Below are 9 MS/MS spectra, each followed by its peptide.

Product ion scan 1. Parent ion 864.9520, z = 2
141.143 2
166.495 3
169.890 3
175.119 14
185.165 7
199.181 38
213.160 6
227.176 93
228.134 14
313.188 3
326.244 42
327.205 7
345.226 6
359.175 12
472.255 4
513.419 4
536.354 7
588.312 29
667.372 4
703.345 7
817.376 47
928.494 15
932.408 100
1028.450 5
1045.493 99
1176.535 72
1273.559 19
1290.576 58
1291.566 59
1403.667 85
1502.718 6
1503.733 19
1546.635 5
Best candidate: LLVLNMIDNDNEGIR
Confidence: 99%
Not ruled out: -
Assignments:
- y8, 932.408
- y9, 1045.493
- b2, 227.176
- y12, 1403.667
- y10, 1176.535
- y11, 1290.576
- y7, 817.376
- b3, 326.244
- a2, 199.181
- y5, 588.312
- y11-NH3, 1273.559
- int(LN), 228.134
- y1, 175.119
- int(LNM), 359.175
- int(LV-CO), 185.165
- int(VLN), 327.205
- y6, 703.345
- int(LV), 213.160
- y3, 345.226
- y13, 1502.718

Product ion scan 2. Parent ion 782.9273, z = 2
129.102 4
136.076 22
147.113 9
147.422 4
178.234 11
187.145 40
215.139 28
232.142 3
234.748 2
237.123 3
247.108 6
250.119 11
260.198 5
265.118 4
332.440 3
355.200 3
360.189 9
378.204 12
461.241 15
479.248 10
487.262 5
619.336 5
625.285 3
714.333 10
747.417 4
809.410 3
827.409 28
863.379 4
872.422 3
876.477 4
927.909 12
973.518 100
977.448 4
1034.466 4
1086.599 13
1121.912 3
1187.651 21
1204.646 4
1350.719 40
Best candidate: TLYTLPEKTEEIK
Confidence: 99%
Not ruled out: -
Assignments:
- y8, 973.518
- y11, 1350.719
- a2, 187.145
- b2, 215.139
- immonium Y, 136.076
- y10, 1187.651
- b4-H2O, 461.241
- y9, 1086.599
- b3, 378.204
- b4, 479.248
- int(PEKTEE), 714.333
- b3-H2O, 360.189
- y1, 147.113
- int(YT-H2O), 247.108
- y2, 260.198
- y8²⁺, 487.262
- y5, 619.336
- int(YT), 265.118
- y6, 747.417
- y7, 876.477
- y1-H2O, 129.102
- int(PEK), 355.200
- int(YT-CO), 237.123

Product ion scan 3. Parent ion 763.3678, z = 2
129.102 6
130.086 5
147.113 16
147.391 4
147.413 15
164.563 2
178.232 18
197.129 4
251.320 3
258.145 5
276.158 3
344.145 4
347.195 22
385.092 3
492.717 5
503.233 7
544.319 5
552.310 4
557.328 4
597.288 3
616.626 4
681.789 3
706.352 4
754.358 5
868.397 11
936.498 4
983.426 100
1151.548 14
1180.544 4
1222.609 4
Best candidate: DRYYGVNDPVAEK
Confidence: 99%
Not ruled out: -
Assignments:
- b8, 983.426
- y3, 347.195
- y1, 147.113
- b7, 868.397
- y1-H2O, 129.102
- y1-NH3, 130.086
- y2-H2O, 258.145
- b6, 754.358
- int(PV), 197.129
- y2, 276.158

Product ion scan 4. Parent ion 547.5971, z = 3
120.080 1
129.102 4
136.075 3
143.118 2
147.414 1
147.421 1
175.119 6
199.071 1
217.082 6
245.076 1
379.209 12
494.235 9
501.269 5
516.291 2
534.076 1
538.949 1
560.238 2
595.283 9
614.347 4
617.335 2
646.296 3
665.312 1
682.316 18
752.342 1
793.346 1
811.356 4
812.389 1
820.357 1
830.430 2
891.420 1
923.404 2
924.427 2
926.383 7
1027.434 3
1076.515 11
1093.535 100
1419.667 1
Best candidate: GKDSLLTDESTDFGR
Confidence: 99%
Not ruled out: -
Assignments:
- y6, 682.316
- y3, 379.209
- y4, 494.235
- y5, 595.283
- y8, 926.383
- y1, 175.119
- b5, 501.269
- b6, 614.347
- y7, 811.356
- y9, 1027.434
- b8, 830.430
- y7-H2O, 793.346
- immonium F, 120.080

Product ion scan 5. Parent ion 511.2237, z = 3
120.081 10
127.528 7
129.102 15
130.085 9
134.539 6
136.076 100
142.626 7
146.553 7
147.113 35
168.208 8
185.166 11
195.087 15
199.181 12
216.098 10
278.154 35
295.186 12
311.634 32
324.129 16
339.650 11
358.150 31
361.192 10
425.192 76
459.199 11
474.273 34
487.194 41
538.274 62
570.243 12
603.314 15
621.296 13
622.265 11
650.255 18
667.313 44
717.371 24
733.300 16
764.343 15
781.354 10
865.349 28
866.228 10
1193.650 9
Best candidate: YGHEYTNELM(ox)MK
Confidence: 90%
Not ruled out: YGHEYTNELMM(ox)K, probability 10%
Too few site-determining ions to place the modification firmly.
Assignments (top candidate):
- immonium Y, 136.076
- y3, 425.192
- y4, 538.274
- y5, 667.313
- b4, 487.194
- y2, 278.154
- y1, 147.113
- y4-CH4SO, 474.273
- b3, 358.150
- b7, 865.349
- b5, 650.255
- b6-H2O, 733.300
- int(GHE), 324.129
- int(GH), 195.087
- y1-H2O, 129.102
- y5-CH4SO, 603.314
- y6-NH3, 764.343
- a5, 622.265
- a4, 459.199
- y6, 781.354
- int(TN), 216.098
- y3-CH4SO, 361.192
- y1-NH3, 130.085

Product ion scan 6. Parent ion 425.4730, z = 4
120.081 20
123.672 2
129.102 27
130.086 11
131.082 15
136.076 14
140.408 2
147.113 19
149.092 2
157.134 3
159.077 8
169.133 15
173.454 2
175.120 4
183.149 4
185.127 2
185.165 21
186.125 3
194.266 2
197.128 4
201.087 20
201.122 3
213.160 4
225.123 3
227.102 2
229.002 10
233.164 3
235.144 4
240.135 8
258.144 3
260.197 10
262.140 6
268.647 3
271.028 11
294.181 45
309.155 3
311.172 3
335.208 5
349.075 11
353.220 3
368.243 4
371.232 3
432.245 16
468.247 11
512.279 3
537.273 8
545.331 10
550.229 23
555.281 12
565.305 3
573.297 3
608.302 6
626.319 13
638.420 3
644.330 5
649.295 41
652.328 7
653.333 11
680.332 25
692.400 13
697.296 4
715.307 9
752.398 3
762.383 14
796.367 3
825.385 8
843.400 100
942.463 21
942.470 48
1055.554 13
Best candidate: EKLDSAIVYDRDFK
Confidence: 99%
Not ruled out: -
Assignments:
- y6, 843.400
- y7, 942.470
- y2, 294.181
- y1-H2O, 129.102
- y5, 680.332
- int(YDRD), 550.229
- int(IV-CO), 185.165
- immonium F, 120.081
- y1, 147.113
- int(SA-CO), 131.082
- immonium Y, 136.076
- b6-H2O, 626.319
- y8, 1055.554
- b5-H2O, 555.281
- y1-NH3, 130.086
- b4-H2O, 468.247
- b2-H2O, 240.135
- int(SA), 159.077
- y6-H2O, 825.385
- b6, 644.330
- int(IV), 213.160
- b2, 258.144
- b3-H2O, 353.220
- b5, 573.297
- y4, 565.305
- b3, 371.232

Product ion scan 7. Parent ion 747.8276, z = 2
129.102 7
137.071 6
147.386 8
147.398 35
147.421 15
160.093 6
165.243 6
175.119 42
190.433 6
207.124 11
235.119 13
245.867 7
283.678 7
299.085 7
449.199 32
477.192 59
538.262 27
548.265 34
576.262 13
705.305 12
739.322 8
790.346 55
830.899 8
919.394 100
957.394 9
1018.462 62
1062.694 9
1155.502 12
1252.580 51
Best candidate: (pyro)-QMPHVEHDTFDR
Confidence: 99%
Not ruled out: -
Assignments:
- y7, 919.394
- y8, 1018.462
- b4, 477.192
- y6, 790.346
- y10, 1252.580
- y1, 175.119
- a5, 548.265
- a4, 449.199
- y4, 538.262
- int(PH), 235.119
- b5, 576.262
- b6, 705.305
- y9, 1155.502
- int(PH-CO), 207.124
- b8, 957.394
- precursor-NH3²⁺, 739.322

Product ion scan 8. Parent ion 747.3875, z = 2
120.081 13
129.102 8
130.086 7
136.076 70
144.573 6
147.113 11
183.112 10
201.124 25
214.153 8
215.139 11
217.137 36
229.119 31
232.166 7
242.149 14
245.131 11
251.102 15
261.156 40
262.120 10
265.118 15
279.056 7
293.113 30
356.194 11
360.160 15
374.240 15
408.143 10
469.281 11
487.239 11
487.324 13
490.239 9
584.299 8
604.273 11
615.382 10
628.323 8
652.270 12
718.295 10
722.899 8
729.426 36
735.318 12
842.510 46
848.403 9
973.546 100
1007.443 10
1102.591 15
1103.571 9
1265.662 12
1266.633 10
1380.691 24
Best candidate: IDYEMLNQLINK
Confidence: 99%
Not ruled out: -
Assignments:
- y8, 973.546
- immonium Y, 136.076
- y7, 842.510
- y2, 261.156
- int(ML-CO), 217.137
- y6, 729.426
- b2, 229.119
- int(YE), 293.113
- a2, 201.124
- y11, 1380.691
- y3, 374.240
- y9, 1102.591
- int(YE-CO), 265.118
- int(QL), 242.149
- y4, 487.324
- b5, 652.270
- y10, 1265.662
- int(LNQ), 356.194
- y1, 147.113
- int(ML), 245.131
- int(LNQL), 469.281
- int(DYE), 408.143
- b8, 1007.443
- y5, 615.382
- y1-H2O, 129.102
- int(QL-CO), 214.153
- y1-NH3, 130.086

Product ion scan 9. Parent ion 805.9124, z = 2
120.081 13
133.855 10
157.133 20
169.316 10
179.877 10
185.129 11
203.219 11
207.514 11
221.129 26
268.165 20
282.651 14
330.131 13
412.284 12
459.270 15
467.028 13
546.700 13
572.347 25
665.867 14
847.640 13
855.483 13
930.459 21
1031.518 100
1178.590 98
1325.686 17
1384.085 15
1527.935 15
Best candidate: AITFFTQDDIGNLR
Confidence: 90%
Not ruled out: -
Assignments:
- y9, 1031.518
- y10, 1178.590
- y5, 572.347
- y8, 930.459
- b3-H2O, 268.165
- a2, 157.133
- y4, 459.270
- immonium F, 120.081
- b2, 185.129

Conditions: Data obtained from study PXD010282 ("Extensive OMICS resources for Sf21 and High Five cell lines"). The study covers Spodoptera frugiperda and Trichoplusia ni. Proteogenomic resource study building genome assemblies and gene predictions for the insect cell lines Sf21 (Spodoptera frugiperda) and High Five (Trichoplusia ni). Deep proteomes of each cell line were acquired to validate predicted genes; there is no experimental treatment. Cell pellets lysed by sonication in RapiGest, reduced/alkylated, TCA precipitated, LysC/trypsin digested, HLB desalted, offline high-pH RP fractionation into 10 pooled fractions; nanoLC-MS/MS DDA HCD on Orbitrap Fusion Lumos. The enzyme used for digestion was trypsin. Fragment m/z values are singly charged equivalents where a charge could be assigned, and as recorded otherwise.